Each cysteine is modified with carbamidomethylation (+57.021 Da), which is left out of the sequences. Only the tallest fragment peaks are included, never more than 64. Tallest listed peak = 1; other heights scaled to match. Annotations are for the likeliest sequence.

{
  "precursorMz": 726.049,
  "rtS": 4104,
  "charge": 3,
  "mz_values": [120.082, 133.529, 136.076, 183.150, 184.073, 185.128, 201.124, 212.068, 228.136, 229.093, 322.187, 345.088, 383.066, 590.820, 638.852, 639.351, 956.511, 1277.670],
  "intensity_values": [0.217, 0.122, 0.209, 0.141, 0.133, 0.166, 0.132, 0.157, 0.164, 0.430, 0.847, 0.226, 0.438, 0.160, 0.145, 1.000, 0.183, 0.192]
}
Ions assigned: 120.082: immonium F; 185.128: y1; 201.124: internal IS; 212.068: b2-NH3; 229.093: b2; 322.187: y2; 590.820: y10²⁺; 639.351: y11²⁺; 1277.670: y11
Candidate peptides:
* NNEDISIIPPLFTVSVDHR[+10.0083] (0.90)
Modified residues: a heavy SILAC label on R19
Calculated monoisotopic mass: 2175.1200 Da
Intensity explained: 65%
Backbone bonds with an ion: 5 of 18
Source protein: Translocon-associated protein subunit delta (SSR4, P51571)
Location: 121-139
Order taken from the database: E3-I8, P10-D17

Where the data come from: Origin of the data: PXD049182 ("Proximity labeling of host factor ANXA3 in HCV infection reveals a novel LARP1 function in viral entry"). Recorded for this sample: organism: Homo sapiens; hepatitis C virus; strain: Huh7.5; material: cell lysate streptavidin pull-down; extract: biotinylated proteins, streptavidin enrichment, in-gel trypsin digest. Enzymatic digestion was performed using trypsin. These are HCD spectra acquired on Q Exactive.